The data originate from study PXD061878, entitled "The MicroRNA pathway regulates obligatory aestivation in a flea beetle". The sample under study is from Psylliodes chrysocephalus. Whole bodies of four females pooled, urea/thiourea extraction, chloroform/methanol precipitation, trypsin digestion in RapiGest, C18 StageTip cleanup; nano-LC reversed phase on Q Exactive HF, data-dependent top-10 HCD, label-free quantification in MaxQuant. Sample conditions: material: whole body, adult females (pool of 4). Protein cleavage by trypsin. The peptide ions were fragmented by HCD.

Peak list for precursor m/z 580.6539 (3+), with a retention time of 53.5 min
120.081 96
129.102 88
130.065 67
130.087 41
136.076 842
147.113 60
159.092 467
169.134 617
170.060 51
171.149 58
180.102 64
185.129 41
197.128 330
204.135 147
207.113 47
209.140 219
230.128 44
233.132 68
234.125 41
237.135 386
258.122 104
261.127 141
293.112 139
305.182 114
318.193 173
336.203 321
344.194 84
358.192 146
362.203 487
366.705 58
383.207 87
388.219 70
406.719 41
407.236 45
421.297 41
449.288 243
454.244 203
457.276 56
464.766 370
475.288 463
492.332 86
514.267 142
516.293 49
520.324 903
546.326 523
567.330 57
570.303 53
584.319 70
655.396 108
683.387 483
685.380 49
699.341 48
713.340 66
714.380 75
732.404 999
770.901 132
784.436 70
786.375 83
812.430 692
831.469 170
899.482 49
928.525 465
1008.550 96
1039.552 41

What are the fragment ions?
129.102	y1-H2O
130.087	y1-NH3
136.076	immonium Y
147.113	y1
159.092	immonium W
169.134	int PV-CO
185.129	int IA
197.128	int PV
204.135	y2
209.140	a2
230.128	int WA-CO
237.135	b2
258.122	int WA
293.112	int YE
305.182	y3
318.193	b3-H2O
336.203	b3
344.194	y4-H2O
358.192	y7-NH3++
362.203	y4
366.705	y7++
383.207	int PVW
406.719	b7++
407.236	y8-H2O++
449.288	b4
454.244	int PVWA
457.276	y5-H2O
464.766	y9++
475.288	y5
492.332	a5
520.324	b5
546.326	y6
567.330	int PVWAI
655.396	a6
683.387	b6
732.404	y7
784.436	a7
812.430	b7
831.469	y8
928.525	y9
1008.550	b9
1039.552	y10-H2O

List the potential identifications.
HVVIAYEPVWAIGTGK (almost certain, 99%)

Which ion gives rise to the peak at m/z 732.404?
The peak at m/z 732.404 is the ion y7, which here means the last 7 residues (WAIGTGK), charge 1+.

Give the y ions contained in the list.
y1, y2, y3, y4, y5, y6, y7, y8 and y9.

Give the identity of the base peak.
That's y7 at m/z 732.404, in other words the last 7 residues (WAIGTGK), charge 1+.

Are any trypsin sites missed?
Missed sites: 0.